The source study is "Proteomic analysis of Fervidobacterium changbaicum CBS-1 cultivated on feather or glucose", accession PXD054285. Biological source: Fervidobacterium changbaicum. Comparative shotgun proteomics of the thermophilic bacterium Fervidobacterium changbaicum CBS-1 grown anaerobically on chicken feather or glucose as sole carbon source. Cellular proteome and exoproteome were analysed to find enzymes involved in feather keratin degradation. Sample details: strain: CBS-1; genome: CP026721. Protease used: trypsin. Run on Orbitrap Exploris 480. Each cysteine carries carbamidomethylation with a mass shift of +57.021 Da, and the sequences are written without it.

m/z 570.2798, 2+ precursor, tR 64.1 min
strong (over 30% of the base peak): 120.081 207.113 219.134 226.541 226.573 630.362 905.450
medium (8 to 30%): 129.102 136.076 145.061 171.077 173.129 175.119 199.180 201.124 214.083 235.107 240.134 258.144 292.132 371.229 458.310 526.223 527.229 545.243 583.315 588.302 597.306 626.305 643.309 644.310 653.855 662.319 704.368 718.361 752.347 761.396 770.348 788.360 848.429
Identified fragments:
175.119,y1
458.310,y4
630.362,y6
761.396,y7
848.429,y8
905.450,y9
235.107,b2
292.132,b3
207.113,a2
120.081,Imm-F
Best candidate: SFGSMGDVLAR
ID confidence: 99%
Runners-up: none found
Elemental formula: C48H78N14O16S
Error: +0.8 ppm
Explained intensity: 34%
Bond coverage: 6 of 10
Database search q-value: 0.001
Protein match: Thiamine ABC transporter substrate-binding protein (CBS1_09250, A0ABX5QUD6)
Residues: 56-66
Species: Fervidobacterium changbaicum
Neutral mass: 1138.545 Da
Peptide ends: one end was not made by the enzyme
Stretches of unproven order: S1-F2, G6-D7, V8-A10